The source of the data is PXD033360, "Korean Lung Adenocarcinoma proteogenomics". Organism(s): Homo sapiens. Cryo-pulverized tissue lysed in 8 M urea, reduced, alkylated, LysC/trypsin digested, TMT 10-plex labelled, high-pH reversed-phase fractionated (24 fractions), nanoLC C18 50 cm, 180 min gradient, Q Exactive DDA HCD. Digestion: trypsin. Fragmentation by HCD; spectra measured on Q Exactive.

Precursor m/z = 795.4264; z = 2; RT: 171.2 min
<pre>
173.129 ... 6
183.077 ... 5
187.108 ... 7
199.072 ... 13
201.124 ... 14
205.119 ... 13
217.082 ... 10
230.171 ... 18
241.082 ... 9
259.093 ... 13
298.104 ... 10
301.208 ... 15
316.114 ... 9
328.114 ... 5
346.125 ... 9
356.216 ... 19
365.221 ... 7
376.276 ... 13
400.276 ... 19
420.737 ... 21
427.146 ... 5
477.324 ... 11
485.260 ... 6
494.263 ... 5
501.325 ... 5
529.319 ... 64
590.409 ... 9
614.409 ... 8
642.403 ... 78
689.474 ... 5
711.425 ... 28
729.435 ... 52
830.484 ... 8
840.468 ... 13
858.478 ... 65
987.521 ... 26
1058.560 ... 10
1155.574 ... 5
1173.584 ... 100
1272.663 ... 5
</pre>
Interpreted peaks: 173.129 is LS-CO internal, 187.108 is y_2-H2O, 199.072 is SE-H2O internal, 201.124 is LS internal, 205.119 is y_2, 217.082 is SE internal, 230.171 is intact tag, 241.082 is EE-H2O internal, 259.093 is EE internal, 298.104 is EAD-H2O internal, 301.208 is b_1, 316.114 is EAD internal, 328.114 is SEE-H2O internal, 346.125 is SEE internal, 400.276 is b_2, 501.325 is a_3, 529.319 is b_3, 614.409 is a_4, 642.403 is b_4, 711.425 is b_5-H2O, 729.435 is b_5, 830.484 is a_6, 840.468 is b_6-H2O, 858.478 is b_6, 987.521 is b_7, 1058.560 is b_8, 1155.574 is b_9-H2O, 1173.584 is b_9, 1272.663 is b_10
Plausible peptides:
1. [TMT6plex]-AVELSEEADVLSV (secure)
Molecular formula: C66[13C]4H117N14[15N]O26; Bonds covered: 11 of 12; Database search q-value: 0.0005; Protein match: CDK5 regulatory subunit-associated protein 3 (CDK5RAP3, Q96JB5); Organism: Homo sapiens